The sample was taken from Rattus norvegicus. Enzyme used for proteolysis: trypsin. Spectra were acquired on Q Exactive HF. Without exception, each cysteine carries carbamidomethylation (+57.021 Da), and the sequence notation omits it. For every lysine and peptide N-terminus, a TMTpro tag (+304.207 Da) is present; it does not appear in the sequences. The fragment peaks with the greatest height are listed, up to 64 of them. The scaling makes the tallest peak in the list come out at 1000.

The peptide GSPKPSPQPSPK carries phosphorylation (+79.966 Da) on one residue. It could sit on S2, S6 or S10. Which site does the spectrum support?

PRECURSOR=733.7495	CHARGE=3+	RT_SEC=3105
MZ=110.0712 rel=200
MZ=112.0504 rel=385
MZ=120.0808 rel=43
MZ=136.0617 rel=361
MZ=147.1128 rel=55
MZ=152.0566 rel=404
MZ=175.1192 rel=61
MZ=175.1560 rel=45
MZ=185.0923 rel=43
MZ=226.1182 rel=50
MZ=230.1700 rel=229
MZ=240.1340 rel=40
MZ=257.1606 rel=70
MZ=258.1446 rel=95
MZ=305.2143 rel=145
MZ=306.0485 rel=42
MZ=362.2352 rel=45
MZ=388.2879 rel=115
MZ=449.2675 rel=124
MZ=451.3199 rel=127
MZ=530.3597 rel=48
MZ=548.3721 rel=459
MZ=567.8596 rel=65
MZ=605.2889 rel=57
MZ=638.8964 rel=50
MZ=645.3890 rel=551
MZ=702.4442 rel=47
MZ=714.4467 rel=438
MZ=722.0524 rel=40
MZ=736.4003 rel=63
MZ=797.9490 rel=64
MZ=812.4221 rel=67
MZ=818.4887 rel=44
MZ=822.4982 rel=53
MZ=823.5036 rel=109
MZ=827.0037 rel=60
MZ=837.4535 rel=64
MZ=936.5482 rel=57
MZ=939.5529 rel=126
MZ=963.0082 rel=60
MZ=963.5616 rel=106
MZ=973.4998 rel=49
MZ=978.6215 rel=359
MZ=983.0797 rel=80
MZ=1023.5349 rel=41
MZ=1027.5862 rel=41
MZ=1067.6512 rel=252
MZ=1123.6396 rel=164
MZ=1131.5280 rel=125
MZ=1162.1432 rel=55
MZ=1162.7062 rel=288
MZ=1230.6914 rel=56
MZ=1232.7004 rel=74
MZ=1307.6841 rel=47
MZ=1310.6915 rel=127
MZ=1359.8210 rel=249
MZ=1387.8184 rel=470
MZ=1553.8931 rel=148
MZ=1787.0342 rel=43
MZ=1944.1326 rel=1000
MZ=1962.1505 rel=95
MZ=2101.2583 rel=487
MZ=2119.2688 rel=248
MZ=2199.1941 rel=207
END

With the modification on S10 there is a fit to y4 at 812.4221, b6 at 1162.7062 and b8 at 1387.8184; with it on S6 there is not. It is S10, and not S2, that fits b4 at 978.6215, b6 at 1162.7062 and b8 at 1387.8184. S10 bears the modification, and the peptide is GSPKPSPQPS[Phospho]PK.

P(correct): 0.99
Annotation: 305.2143 tag ion; 362.2352 b1; 449.2675 b2; 451.3199 y1; 530.3597 y2-H2O; 548.3721 y2; 714.4467 y4-H3PO4; 812.4221 y4; 827.0037 y10-H3PO4 2+; 939.5529 y6-H3PO4; 978.6215 b4; 1123.6396 y8-H3PO4; 1162.7062 b6; 1359.8210 a8; 1387.8184 b8; 1553.8931 b10-H3PO4